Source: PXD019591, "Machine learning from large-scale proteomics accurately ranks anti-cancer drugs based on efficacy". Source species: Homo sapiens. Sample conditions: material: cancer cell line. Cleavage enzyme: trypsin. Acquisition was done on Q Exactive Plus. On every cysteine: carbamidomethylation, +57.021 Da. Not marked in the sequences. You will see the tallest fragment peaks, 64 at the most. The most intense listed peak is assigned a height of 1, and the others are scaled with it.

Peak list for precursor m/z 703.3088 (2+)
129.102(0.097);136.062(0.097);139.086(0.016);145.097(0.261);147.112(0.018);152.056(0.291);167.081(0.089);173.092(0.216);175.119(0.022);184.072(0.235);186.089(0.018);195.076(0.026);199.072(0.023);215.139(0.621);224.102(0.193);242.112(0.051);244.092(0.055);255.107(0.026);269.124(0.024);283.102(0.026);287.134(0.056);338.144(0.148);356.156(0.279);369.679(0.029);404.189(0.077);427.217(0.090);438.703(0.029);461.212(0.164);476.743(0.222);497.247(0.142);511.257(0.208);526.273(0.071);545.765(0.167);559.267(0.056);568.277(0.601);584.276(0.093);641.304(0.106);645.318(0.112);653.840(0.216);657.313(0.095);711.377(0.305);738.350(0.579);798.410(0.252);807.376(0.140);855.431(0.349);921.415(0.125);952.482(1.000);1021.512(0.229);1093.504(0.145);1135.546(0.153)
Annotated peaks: 145.097: a2+ | 173.092: b2+ | 186.089: internal AN | 215.139: y2+ | 224.102: internal PGS-H2O | 242.112: internal PGS | 269.124: b3-H2O+ | 287.134: b3+ | 356.156: b4-H3PO4+ | 427.217: y4+ | 476.743: y10++ | 511.257: y11-H3PO4++ | 526.273: internal PGSGAR | 568.277: y12-H3PO4++ | 711.377: y7+ | 798.410: y8+ | 855.431: y9+ | 952.482: y10+ | 1021.512: y11-H3PO4+ | 1093.504: b12-H3PO4+ | 1135.546: y12-H3PO4+
Peptide: TANS(ph)PGSGARPDPV 99%
Modifications: phosphorylation on S4; Formula: C54H89N18O24P; Theoretical neutral mass: 1404.6035 Da; Mass error: -0.3 ppm; Share of listed intensity explained: 62%; Backbone bonds with an ion: 8 of 13; From protein: Probable ATP-dependent RNA helicase DDX10 (DDX10, Q13206); Residues: 4-17; Neutral mass: 1404.603 Da; Order taken from the database: T1-A2, G8-R10, P11-D12, P13-V14